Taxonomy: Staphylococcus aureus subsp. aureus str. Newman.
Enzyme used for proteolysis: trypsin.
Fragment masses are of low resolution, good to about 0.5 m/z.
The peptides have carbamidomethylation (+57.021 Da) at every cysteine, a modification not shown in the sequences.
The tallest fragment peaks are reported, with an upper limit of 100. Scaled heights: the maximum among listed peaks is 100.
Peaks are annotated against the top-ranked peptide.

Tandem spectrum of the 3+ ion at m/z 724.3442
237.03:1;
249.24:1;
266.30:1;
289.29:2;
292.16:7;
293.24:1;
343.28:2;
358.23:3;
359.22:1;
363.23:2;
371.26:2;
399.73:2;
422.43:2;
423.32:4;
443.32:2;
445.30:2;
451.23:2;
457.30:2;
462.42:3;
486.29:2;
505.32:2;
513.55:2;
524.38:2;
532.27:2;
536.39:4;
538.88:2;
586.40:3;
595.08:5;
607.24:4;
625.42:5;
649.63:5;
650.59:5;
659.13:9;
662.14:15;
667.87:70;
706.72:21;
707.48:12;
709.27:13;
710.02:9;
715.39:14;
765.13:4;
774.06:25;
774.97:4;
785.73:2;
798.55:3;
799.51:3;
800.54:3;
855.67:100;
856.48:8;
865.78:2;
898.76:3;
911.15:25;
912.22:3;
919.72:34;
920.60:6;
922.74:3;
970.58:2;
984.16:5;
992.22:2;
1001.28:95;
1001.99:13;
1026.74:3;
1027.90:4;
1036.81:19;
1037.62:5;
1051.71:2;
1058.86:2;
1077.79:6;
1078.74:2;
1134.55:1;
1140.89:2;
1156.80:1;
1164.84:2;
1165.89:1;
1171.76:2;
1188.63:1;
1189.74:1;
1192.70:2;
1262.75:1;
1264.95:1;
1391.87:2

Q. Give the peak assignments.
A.
* 445.30 = b4-NH3
* 462.42 = b4
* 595.08 = y9++
* 625.42 = b5
* 659.13 = y10++
* 667.87 = y15+++
* 709.27 = y11++
* 774.06 = y12++
* 798.55 = y6
* 855.67 = y13++
* 919.72 = y14++
* 1001.28 = y15++
* 1036.81 = y16++
* 1188.63 = y9

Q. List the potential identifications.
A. VAYQYETQYNLHDVYEK[Label:13C(6)15N(2)]
Assignment confidence: 0.99
Not ruled out: none in contention

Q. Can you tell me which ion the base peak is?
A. The identity of the m/z 855.67 peak is y13++: the last 13 residues (YETQYNLHDVYEK), charge 2+.